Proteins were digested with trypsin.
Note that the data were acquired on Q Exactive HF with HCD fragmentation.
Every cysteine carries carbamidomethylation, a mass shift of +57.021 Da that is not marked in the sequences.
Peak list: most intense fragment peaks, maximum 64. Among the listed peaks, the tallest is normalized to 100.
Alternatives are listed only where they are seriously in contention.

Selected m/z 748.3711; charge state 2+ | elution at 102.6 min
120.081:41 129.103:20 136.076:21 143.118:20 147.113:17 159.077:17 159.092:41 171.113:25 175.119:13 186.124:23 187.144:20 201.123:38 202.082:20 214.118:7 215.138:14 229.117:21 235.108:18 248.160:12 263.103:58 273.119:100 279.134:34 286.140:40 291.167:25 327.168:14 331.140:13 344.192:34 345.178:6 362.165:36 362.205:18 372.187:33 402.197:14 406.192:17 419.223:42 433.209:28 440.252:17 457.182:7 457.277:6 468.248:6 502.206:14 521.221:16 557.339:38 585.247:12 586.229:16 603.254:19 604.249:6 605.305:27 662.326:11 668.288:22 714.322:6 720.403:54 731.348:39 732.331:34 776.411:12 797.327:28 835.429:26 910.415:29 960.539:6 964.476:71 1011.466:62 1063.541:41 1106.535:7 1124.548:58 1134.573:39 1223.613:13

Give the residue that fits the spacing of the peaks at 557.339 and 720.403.
The step is 163.064; tyrosine (Y) has residue mass 163.063 and matches it.

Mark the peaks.
y_1 at 175.119 | y_5 at 557.339 | y_6 at 720.403 | y_7 at 835.429 | y_8 at 964.476 | y_9 at 1063.541 | y_10 at 1134.573 | b_2 at 263.103 | b_4 at 433.209 | a_2 at 235.108 | internal DVA at 286.140 | F immonium at 120.081 | Y immonium at 136.076

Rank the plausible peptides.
{"FDVAVEDYPTLAR": 0.90}

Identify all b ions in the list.
b2 and b4.

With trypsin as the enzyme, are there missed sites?
Missed cleavages: none.

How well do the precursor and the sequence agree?
Theory gives m/z 748.3750; the error is then -5.2 ppm.